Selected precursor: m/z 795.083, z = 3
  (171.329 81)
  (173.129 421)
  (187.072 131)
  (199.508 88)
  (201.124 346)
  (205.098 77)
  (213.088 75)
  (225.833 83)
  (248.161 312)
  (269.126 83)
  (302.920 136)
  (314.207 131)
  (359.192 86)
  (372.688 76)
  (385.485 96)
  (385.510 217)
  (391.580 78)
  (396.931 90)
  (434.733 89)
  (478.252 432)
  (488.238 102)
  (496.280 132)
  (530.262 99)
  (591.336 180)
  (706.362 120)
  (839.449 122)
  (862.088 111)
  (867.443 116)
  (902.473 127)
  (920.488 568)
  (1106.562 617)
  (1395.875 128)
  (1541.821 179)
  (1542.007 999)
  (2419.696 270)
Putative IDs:
1. SLLAEFVAGEIFGESELLTETK [probable]
Modifications: none | Elemental formula: C108H171N23O37 | Share of listed intensity explained: 49% | Bonds covered: 7 of 21 | Measured neutral mass: 2382.227 Da
Fragment annotation:
173.129,a2
187.072,int. GE
201.124,b2
205.098,int. FG
248.161,y2
314.207,b3
359.192,y3-H2O
478.252,y4
496.280,b5-H2O
591.336,y5
920.488,y8
1106.562,y10

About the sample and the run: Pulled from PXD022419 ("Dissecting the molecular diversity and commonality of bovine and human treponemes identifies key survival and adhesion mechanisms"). Experimental condition: organism: Treponema phagedenis; material: cell pellet. Proteolytic enzyme: trypsin. Instrument of acquisition: Q Exactive.